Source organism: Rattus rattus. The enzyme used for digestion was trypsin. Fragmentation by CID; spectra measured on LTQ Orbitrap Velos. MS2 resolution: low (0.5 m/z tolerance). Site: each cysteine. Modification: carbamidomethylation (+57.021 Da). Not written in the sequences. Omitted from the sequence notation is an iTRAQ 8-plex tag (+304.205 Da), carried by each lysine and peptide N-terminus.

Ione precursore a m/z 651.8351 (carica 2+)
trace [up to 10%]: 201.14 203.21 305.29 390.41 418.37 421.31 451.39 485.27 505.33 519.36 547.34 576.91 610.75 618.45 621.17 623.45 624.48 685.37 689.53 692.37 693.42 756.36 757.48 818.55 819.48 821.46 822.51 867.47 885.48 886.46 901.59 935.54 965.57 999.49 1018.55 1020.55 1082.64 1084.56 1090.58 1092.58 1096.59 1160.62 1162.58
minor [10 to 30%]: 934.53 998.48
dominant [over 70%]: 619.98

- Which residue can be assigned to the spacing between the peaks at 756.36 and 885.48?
  Taking the difference yields 129.12, in agreement with glutamate (E), residue mass 129.04.

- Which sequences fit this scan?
  LEAAEM[Oxidation]YR (99%)

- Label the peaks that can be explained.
  418.37 [b1], 485.27 [y3], 547.34 [b2], 618.45 [b3], 689.53 [b4], 756.36 [y6], 757.48 [y6 iso1], 818.55 [b5], 819.48 [b5 iso1], 885.48 [y7], 886.46 [y7 iso1], 965.57 [b6]

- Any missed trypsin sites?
  None.